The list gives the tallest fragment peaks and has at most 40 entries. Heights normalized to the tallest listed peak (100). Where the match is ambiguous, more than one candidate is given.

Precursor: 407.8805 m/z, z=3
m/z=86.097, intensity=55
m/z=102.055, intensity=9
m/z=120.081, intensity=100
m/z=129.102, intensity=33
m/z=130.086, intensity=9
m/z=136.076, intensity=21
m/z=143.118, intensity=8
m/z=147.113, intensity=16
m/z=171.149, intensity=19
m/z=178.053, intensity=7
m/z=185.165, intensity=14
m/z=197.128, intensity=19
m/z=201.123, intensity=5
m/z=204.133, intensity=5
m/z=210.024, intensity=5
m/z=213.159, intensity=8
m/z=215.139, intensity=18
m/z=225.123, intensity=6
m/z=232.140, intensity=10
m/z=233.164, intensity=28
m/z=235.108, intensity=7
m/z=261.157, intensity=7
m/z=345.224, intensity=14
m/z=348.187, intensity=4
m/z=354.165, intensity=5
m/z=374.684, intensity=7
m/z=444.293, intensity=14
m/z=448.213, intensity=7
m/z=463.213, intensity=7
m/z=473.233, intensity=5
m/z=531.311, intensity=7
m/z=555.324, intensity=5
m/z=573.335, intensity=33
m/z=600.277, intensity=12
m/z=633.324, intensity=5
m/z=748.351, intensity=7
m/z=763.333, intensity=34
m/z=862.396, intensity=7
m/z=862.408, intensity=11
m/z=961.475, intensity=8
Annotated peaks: 86.097 -> imm. L/I; 120.081 -> imm. F; 129.102 -> y1-H2O; 130.086 -> y1-NH3; 136.076 -> imm. Y; 147.113 -> y1; 185.165 -> int. LV-CO; 213.159 -> int. LV; 233.164 -> a2; 261.157 -> b2; 348.187 -> y3; 463.213 -> y4; 600.277 -> y5; 763.333 -> y6; 862.408 -> y7; 961.475 -> b8
Ranked matches:
1. FLVVYHDSNK (prob. 0.99)
Elemental formula: C57H84N14O16 | Precursor error: +0.6 ppm | Cleavages seen: 8 of 9 | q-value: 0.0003 | Taxon: Flavobacterium johnsoniae

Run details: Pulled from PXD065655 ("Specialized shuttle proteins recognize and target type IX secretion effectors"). The sample analysed here came from Flavobacterium johnsoniae. Conditions of this sample: strain: CJ1827 (streptomycin-resistant derivative of ATCC 17061); material: cell lysate; medium: Casitone Yeast Extract (CYE); extract: anti-GFP co-immunoprecipitation after DSSO cross-linking. The protein sample was treated with trypsin for digestion. The mass spectrometer used for acquisition was Q Exactive Plus. The software merged each recognised isotope cluster into one peak at charge 1.